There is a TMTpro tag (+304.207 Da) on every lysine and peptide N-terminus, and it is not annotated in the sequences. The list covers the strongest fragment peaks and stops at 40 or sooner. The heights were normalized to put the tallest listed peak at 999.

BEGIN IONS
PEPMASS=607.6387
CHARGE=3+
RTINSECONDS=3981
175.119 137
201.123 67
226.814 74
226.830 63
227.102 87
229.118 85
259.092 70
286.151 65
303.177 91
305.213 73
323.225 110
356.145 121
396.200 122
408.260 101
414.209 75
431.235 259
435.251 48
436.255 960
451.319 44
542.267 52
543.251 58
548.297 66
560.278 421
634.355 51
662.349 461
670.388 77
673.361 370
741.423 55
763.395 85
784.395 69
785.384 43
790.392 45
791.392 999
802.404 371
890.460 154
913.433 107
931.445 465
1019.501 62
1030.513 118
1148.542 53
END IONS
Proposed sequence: MPEEVEELEQQR, probability 99%
Chemical formula: C70[13C]7H126N18[15N]2O28S; Calculated mass: 1819.8947 Da; Precursor error: -0.2 ppm; Bond coverage: 10 of 11; Precursor neutral mass: 1819.894 Da
Explained peaks: 791.392 b(4) | 436.255 b(1) | 931.445 y(7) | 662.349 b(3) | 560.278 y(4) | 802.404 y(6) | 673.361 y(5) | 431.235 y(3) | 890.460 b(5) | 175.119 y(1) | 356.145 internal PEE | 1030.513 y(8) | 913.433 y(7)-H2O | 408.260 a(1) | 303.177 y(2) | 227.102 internal PE | 229.118 internal EV | 763.395 a(4) | 414.209 y(3)-NH3 | 305.213 tag ion | 259.092 internal EE | 784.395 y(6)-H2O | 201.123 internal EV-CO | 286.151 y(2)-NH3 | 1019.501 b(6) | 543.251 y(4)-NH3 | 1148.542 b(7) | 542.267 y(4)-H2O | 634.355 a(3) | 785.384 y(6)-NH3

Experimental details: Digestion enzyme: trypsin. The instrument in this experiment was Orbitrap Fusion Lumos.